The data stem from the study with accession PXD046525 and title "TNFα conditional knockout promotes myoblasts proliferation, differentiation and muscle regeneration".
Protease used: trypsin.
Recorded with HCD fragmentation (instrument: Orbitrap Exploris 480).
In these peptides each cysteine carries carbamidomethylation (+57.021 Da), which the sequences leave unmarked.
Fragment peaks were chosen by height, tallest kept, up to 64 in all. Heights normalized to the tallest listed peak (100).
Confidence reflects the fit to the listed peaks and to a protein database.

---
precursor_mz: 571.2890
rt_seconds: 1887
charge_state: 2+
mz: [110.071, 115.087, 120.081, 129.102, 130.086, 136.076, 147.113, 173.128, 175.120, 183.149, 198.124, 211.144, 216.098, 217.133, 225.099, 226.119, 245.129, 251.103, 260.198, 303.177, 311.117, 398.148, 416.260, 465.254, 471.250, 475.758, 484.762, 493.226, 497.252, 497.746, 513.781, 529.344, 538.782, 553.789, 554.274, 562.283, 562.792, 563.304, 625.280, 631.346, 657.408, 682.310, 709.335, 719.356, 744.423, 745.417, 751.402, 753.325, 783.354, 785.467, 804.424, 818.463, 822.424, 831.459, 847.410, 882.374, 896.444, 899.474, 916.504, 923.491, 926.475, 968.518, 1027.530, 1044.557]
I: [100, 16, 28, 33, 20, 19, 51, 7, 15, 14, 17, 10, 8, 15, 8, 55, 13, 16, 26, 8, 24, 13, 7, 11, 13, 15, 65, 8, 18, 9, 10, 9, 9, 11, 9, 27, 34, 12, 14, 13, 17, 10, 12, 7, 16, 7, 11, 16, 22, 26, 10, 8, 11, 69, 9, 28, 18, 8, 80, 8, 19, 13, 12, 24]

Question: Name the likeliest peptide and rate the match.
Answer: {"[Acetyl]-MHSLNQEIK": 0.99}

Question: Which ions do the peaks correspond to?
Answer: 147.113 -> y(1); 260.198 -> y(2); 631.346 -> y(5); 744.423 -> y(6); 831.459 -> y(7); 968.518 -> y(8); 484.762 -> y(8)^2+; 311.117 -> b(2); 398.148 -> b(3); 625.280 -> b(5); 753.325 -> b(6); 882.374 -> b(7); 129.102 -> y(1)-H2O; 130.086 -> y(1)-NH3; 475.758 -> y(8)-H2O^2+; 493.226 -> b(4)-H2O; 562.283 -> parent-H2O^2+; 225.099 -> internal HS; 110.071 -> H immonium

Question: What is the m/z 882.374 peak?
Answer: m/z 882.374 is assigned as b(7), that is, the first 7 residues (MHSLNQE), charge 1+.

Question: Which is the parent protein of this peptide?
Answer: Dual specificity protein phosphatase 19 (Dusp19, Q99N12), residues 1 to 9.